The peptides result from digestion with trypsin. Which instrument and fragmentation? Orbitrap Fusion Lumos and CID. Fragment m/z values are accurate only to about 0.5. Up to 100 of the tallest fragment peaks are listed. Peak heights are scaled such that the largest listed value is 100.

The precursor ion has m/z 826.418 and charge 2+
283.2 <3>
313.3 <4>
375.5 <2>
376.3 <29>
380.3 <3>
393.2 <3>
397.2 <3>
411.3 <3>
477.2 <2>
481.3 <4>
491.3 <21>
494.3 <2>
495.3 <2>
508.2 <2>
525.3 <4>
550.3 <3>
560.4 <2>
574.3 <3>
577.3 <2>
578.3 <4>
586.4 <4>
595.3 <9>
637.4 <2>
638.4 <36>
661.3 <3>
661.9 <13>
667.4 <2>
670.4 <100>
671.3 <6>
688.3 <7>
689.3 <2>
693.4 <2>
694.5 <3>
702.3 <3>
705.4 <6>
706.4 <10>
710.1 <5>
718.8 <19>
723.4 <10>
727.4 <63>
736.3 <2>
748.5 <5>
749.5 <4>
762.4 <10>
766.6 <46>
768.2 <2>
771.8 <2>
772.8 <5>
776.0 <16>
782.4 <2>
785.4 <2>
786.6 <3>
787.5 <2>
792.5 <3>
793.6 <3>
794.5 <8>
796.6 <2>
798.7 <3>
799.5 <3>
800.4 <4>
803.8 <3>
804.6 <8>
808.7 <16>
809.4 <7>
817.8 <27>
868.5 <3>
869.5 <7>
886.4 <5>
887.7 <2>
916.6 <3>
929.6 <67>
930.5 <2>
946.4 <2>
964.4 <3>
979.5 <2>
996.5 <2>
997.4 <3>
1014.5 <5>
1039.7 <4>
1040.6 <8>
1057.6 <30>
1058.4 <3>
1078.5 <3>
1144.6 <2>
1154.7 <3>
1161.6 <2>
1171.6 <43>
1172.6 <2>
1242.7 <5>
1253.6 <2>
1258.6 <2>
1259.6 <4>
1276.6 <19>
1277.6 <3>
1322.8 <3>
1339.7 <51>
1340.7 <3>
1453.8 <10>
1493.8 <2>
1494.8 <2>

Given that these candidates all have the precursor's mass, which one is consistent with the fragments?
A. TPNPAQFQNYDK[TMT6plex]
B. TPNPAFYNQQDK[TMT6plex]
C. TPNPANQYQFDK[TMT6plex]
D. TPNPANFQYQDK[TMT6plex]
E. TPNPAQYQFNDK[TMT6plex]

TPNPANQYQFDK[TMT6plex], labeled C. For the b and y ions, the match counts are 15 for A, 14 for B, 22 for C, 17 for D and 15 for E.

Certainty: almost certain, 99%
Fragment ions:
- 376.3: y1
- 491.3: y2
- 638.4: y3
- 766.6: y4
- 929.6: y5
- 1057.6: y6
- 1171.6: y7
- 586.4: y7^2+
- 1242.7: y8
- 1339.7: y9
- 670.4: y9^2+
- 1453.8: y10
- 727.4: y10^2+
- 776.0: y11^2+
- 313.3: b3
- 481.3: b5
- 595.3: b6
- 723.4: b7
- 886.4: b8
- 1014.5: b9
- 1161.6: b10
- 1276.6: b11
- 748.5: y4-18
- 1039.7: y6-18
- 1040.6: y6-17
- 1154.7: y7-17
- 393.2: b4-17
- 577.3: b6-18
- 578.3: b6-17
- 705.4: b7-18
- 706.4: b7-17
- 868.5: b8-18
- 869.5: b8-17
- 996.5: b9-18
- 997.4: b9-17
- 1258.6: b11-18
- 1259.6: b11-17
- 817.8: precursor-18^2+
- 930.5: y5 isotope
- 1058.4: y6 isotope
- 1172.6: y7 isotope
- 1277.6: b11 isotope
- 1340.7: y9 isotope